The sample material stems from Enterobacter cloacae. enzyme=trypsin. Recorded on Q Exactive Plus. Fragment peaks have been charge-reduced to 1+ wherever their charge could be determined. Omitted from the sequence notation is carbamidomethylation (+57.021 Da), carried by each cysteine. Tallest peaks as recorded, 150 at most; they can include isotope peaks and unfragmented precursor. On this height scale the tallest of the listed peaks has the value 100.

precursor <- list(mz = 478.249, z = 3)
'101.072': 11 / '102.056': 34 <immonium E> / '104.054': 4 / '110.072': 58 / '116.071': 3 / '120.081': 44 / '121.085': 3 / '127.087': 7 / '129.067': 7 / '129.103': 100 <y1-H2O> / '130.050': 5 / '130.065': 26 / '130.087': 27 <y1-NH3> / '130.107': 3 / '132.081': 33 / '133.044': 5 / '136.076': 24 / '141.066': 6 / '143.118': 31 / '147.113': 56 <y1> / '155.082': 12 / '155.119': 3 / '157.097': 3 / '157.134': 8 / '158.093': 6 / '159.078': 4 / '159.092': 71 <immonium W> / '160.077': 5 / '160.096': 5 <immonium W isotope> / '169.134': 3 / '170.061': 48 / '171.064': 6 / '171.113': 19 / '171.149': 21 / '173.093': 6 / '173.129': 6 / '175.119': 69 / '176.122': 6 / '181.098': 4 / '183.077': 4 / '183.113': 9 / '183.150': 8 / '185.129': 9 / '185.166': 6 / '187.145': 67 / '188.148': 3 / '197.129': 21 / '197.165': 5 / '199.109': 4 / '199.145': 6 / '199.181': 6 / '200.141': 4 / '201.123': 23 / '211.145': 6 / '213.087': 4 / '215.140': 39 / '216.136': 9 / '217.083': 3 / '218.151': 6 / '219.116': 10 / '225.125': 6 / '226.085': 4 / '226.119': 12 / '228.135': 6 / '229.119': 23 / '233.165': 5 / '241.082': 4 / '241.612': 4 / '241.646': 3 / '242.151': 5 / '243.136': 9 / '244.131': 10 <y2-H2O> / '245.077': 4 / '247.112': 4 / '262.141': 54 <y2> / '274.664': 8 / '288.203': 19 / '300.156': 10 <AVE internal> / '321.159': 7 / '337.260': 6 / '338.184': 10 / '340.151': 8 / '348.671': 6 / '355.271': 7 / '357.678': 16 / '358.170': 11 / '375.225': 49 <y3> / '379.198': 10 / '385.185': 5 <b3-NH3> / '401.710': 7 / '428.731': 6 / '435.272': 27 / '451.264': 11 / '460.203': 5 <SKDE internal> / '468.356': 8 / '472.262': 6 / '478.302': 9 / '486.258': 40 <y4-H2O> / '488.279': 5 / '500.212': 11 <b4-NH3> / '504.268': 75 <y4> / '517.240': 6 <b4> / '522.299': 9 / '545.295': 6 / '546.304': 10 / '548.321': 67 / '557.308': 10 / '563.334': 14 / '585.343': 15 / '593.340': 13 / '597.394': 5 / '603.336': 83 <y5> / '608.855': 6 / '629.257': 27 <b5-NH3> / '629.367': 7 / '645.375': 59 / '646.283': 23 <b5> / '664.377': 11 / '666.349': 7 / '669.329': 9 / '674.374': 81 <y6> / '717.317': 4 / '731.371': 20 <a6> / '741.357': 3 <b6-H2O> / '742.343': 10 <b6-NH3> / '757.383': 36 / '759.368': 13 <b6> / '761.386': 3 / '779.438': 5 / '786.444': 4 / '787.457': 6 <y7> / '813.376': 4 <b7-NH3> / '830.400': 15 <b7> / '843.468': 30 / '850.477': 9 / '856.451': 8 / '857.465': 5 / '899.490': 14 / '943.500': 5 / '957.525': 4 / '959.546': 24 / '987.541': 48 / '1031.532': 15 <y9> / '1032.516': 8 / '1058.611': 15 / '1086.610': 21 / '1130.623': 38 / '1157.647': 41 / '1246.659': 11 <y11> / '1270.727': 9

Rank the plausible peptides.
WSKDELAVELDK
Match confidence: high

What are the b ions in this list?
b4, b5, b6 and b7.

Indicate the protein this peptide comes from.
Glycerol-3-phosphate acyltransferase (plsB, A0A7H8UAJ0), residues 657 to 668.

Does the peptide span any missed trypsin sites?
1; cleavage was missed after K3.